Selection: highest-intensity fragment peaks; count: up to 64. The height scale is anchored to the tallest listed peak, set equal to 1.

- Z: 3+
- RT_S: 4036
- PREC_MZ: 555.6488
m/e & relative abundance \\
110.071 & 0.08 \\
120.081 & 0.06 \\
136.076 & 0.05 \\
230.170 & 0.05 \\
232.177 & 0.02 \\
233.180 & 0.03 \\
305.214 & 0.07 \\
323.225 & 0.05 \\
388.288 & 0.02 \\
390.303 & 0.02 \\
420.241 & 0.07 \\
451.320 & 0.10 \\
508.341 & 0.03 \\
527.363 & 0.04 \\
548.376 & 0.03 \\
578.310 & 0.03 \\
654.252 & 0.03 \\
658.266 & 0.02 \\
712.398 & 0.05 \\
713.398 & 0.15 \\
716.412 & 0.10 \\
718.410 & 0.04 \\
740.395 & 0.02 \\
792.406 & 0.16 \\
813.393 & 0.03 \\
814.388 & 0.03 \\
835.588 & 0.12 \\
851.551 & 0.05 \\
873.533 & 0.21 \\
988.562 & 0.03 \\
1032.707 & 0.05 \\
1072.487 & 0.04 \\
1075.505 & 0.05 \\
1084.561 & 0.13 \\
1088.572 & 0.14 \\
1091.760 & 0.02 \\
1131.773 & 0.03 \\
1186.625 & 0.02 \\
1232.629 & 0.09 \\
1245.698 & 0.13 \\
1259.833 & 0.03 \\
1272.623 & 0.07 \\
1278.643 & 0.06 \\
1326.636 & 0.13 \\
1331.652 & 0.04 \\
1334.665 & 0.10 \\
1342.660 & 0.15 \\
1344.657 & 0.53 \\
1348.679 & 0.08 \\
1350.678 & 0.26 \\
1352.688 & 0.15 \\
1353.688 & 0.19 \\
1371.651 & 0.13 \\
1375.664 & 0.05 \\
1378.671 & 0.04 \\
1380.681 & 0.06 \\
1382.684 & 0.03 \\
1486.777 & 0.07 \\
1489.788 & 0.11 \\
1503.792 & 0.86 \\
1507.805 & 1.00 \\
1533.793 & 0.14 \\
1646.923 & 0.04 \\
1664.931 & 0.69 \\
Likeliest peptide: (tmtpro)-DSAVDLSSLK(tmtpro) + a sodium ion in place of a proton (+21.982 Da) (site open), 35%
Neutral mass: 1663.925 Da
Assigned peaks: y1 451.320, y5 851.551, y6 988.562, y9 1245.698, b1 420.241, b3 578.310, b5 814.388, precursor 1664.931, tag ion 305.214

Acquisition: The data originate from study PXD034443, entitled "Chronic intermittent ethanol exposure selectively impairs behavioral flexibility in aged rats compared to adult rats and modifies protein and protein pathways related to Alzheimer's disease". The sample was prepared from Rattus norvegicus. Sample conditions: material: hippocampus; time: aged (70 weeks old at start); tmt mix: ethanol gavage and water gavage rats; fraction: 1. The enzyme used for digestion was trypsin. The data come from Q Exactive HF.